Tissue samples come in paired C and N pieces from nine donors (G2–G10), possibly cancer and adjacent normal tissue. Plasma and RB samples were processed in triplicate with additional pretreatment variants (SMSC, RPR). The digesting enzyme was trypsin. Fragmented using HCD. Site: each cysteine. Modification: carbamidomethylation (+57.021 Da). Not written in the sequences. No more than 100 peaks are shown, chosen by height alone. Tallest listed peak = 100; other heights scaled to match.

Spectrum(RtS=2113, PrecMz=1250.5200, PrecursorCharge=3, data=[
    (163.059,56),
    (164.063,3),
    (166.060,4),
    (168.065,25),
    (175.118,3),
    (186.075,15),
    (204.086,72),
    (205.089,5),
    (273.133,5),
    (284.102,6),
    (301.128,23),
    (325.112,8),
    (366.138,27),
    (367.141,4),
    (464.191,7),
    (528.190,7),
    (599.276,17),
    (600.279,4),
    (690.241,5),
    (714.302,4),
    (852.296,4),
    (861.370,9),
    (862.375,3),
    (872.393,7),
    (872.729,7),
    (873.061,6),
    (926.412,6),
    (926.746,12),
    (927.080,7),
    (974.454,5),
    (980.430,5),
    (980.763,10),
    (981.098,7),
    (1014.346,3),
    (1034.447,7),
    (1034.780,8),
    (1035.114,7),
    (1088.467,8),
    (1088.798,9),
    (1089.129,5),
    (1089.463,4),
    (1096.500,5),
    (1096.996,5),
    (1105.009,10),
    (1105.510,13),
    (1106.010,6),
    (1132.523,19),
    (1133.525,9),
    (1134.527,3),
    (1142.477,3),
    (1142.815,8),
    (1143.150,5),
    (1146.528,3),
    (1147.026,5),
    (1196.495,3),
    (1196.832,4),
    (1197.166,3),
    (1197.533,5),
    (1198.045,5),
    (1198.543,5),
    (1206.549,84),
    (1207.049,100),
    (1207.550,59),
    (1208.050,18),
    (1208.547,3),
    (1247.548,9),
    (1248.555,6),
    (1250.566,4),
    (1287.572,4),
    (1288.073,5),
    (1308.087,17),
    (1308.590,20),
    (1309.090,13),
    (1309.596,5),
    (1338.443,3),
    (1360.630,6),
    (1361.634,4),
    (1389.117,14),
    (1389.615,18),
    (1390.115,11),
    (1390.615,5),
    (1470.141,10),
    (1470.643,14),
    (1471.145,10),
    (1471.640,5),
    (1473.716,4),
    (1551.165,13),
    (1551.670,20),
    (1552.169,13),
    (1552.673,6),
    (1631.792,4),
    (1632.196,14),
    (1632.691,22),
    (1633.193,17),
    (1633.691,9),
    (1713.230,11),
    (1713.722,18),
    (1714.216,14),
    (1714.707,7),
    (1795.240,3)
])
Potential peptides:
1. YHYNGTLLDGTLFDSSYSR plus an N-glycan near 1541 Da; its composition is open [fairly high, 90%]
Measured neutral mass: 3748.538 Da
Labelled peaks: 168.07 is HexNAc-2H2O oxonium, 175.12 is y1, 186.08 is HexNAc-H2O oxonium, 204.09 is HexNAc oxonium, 205.09 is HexNAc oxonium iso1, 273.13 is a2, 301.13 is b2, 366.14 is HexHexNAc oxonium, 367.14 is HexHexNAc oxonium iso1, 464.19 is b3, 528.19 is Hex2HexNAc oxonium, 599.28 is y5, 600.28 is y5 iso1, 714.30 is y6, 861.37 is y7, 862.38 is y7 iso1, 872.39 is Y2+++, 872.73 is Y2+++ iso1, 873.06 is Y2+++ iso2, 926.41 is Y3+++, 926.75 is Y3+++ iso1, 927.08 is Y3+++ iso2, 974.45 is y8, 980.43 is Y4+++, 980.76 is Y4+++ iso1, 981.10 is Y4+++ iso2, 1034.45 is Y5+++, 1034.78 is Y5+++ iso1, 1035.11 is Y5+++ iso2, 1105.01 is Y0++, 1105.51 is Y0++ iso1, 1106.01 is Y0++ iso2, 1132.52 is y10, 1133.53 is y10 iso1, 1134.53 is y10 iso2, 1206.55 is Y1++, 1207.05 is Y1++ iso1, 1207.55 is Y1++ iso2, 1208.05 is Y1++ iso3, 1247.55 is y11, 1248.56 is y11 iso1, 1308.09 is Y2++, 1308.59 is Y2++ iso1, 1309.09 is Y2++ iso2, 1309.60 is Y2++ iso3, 1360.63 is y12, 1361.63 is y12 iso1, 1389.12 is Y3++, 1389.62 is Y3++ iso1, 1390.12 is Y3++ iso2, 1390.62 is Y3++ iso3, 1470.14 is Y4++, 1470.64 is Y4++ iso1, 1471.15 is Y4++ iso2, 1471.64 is Y4++ iso3, 1473.72 is y13, 1551.17 is Y5++, 1551.67 is Y5++ iso1, 1552.17 is Y5++ iso2, 1552.67 is Y5++ iso3, 1631.79 is y15